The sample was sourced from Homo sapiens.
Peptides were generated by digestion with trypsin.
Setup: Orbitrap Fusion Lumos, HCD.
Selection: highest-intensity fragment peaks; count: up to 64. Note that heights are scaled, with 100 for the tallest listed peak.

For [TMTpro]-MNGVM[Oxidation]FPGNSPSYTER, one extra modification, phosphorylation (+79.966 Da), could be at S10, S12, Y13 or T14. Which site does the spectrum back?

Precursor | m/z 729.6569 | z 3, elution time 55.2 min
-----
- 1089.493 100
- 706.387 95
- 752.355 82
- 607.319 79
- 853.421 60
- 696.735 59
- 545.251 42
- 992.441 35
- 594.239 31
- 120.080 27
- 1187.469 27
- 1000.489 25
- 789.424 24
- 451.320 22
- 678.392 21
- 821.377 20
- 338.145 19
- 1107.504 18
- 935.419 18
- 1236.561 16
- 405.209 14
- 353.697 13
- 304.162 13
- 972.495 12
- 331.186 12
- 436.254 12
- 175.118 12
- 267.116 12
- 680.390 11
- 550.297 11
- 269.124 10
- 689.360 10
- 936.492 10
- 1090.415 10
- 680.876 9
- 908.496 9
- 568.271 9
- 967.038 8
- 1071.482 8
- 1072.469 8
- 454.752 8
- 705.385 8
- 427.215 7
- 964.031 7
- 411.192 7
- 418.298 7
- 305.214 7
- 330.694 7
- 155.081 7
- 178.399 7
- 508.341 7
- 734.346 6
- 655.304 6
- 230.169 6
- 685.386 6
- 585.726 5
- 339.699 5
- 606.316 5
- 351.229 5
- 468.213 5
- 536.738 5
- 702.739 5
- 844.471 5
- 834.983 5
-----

The observation of y5 at 655.304 and y6 at 752.355 is consistent with S10 and inconsistent with S12. With the modification on S10 there is a fit to y4 at 568.271, y5 at 655.304 and y6 at 752.355; with it on Y13 there is not. The evidence from y3 at 405.209, y4 at 568.271 and y6 at 752.355 fits S10 and not T14. S10 is the site: [TMTpro]-MNGVM[Oxidation]FPGNS[Phospho]PSYTER.

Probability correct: 99%
Fragment ions: [(120.080, "imm. F"), (155.081, "internal PG"), (175.118, "y1"), (269.124, "internal PGN"), (304.162, "y2"), (305.214, "intact tag"), (405.209, "y3"), (411.192, "y7-98^2"), (436.254, "b1"), (468.213, "y8-98^2"), (545.251, "y10-98^2"), (550.297, "b2"), (568.271, "y4"), (585.726, "y10-17^2"), (594.239, "y10^2"), (607.319, "b3"), (655.304, "y5"), (678.392, "a4"), (689.360, "b4-17"), (706.387, "b4"), (734.346, "y6-18"), (752.355, "y6"), (789.424, "b5-64"), (821.377, "y7-98"), (853.421, "b5"), (935.419, "y8-98"), (936.492, "b6-64"), (972.495, "a6"), (992.441, "y9-98"), (1000.489, "b6"), (1089.493, "y10-98"), (1090.415, "y9"), (1187.469, "y10"), (1236.561, "y11-98")]